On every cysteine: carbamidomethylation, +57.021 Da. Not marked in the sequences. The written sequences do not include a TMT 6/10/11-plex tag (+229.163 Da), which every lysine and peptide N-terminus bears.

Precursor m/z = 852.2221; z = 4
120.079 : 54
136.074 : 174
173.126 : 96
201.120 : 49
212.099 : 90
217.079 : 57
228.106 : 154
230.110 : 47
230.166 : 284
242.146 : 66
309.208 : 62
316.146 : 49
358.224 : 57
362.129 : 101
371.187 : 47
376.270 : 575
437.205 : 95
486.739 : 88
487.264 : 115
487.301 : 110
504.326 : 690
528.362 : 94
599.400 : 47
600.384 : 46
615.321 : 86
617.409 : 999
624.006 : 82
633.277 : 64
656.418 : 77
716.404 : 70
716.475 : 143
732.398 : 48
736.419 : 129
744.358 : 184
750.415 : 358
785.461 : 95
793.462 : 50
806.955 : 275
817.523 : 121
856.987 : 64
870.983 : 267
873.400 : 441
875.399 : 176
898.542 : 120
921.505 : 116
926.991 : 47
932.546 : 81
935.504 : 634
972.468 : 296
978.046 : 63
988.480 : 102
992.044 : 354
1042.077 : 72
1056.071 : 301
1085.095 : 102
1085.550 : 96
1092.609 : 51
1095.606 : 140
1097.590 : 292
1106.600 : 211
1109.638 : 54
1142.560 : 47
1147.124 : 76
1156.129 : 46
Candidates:
1) QEQEEVLGKLQELQTVYDTVLQK (0.99)
PTMs: only the fixed ones | Elemental formula: C143[13C]12H256N33[15N]3O48 | Calculated monoisotopic mass: 3404.9011 Da | Error: -12.3 ppm | Explained intensity: 81% | Backbone bonds with an ion: 22 of 22 | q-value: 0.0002 | Source protein: Nesprin-1 (Syne1, Q6ZWR6) | Species: Mus musculus | Precursor neutral mass: 3404.859 Da | Order taken from the database: none
Annotated peaks:
120.079 : 54 (none)
136.074 : 174 (Imm-Y)
173.126 : 96 (internal TV-CO)
201.120 : 49 (internal TV)
212.099 : 90 (internal QT-H2O)
217.079 : 57 (internal DT)
228.106 : 154 (none)
230.110 : 47 (internal QT)
230.166 : 284 (cleaved tag)
242.146 : 66 (internal LQ)
309.208 : 62 (y3(2+))
316.146 : 49 (internal DTV)
358.224 : 57 (b1)
362.129 : 101 (none)
371.187 : 47 (internal LQE)
376.270 : 575 (y1)
437.205 : 95 (none)
486.739 : 88 (none)
487.264 : 115 (b2)
487.301 : 110 (y2-NH3)
504.326 : 690 (y2)
528.362 : 94 (internal LGK)
599.400 : 47 (y3-H2O)
600.384 : 46 (y3-NH3)
615.321 : 86 (b3)
617.409 : 999 (y3)
624.006 : 82 (none)
633.277 : 64 (none)
656.418 : 77 (internal GKLQ)
716.404 : 70 (none)
716.475 : 143 (y4)
732.398 : 48 (none)
736.419 : 129 (none)
744.358 : 184 (b4)
750.415 : 358 (b9(2+))
785.461 : 95 (none)
793.462 : 50 (none)
806.955 : 275 (b10(2+))
817.523 : 121 (y5)
856.987 : 64 (none)
870.983 : 267 (b11(2+))
873.400 : 441 (b5)
875.399 : 176 (none)
898.542 : 120 (none)
921.505 : 116 (none)
926.991 : 47 (b12-NH3(2+))
932.546 : 81 (y6)
935.504 : 634 (b12(2+))
972.468 : 296 (b6)
978.046 : 63 (none)
988.480 : 102 (none)
992.044 : 354 (b13(2+))
1042.077 : 72 (none)
1056.071 : 301 (b14(2+))
1085.095 : 102 (none)
1085.550 : 96 (b7)
1092.609 : 51 (none)
1095.606 : 140 (y7)
1097.590 : 292 (b15-H2O(2+))
1106.600 : 211 (b15(2+))
1109.638 : 54 (none)
1142.560 : 47 (b8)
1147.124 : 76 (b16-H2O(2+))
1156.129 : 46 (b16(2+))

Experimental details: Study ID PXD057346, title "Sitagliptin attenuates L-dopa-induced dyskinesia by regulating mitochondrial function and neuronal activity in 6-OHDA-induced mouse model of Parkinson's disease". The material is from Mus musculus. The sample: run type: fraction series; material: striatum; mixed conditions: vehicle + L-dopa and sitagliptin + L-dopa; fraction: fraction 11. enzyme=trypsin. Fragment spectra were generated by HCD and measured on Orbitrap Exploris 240.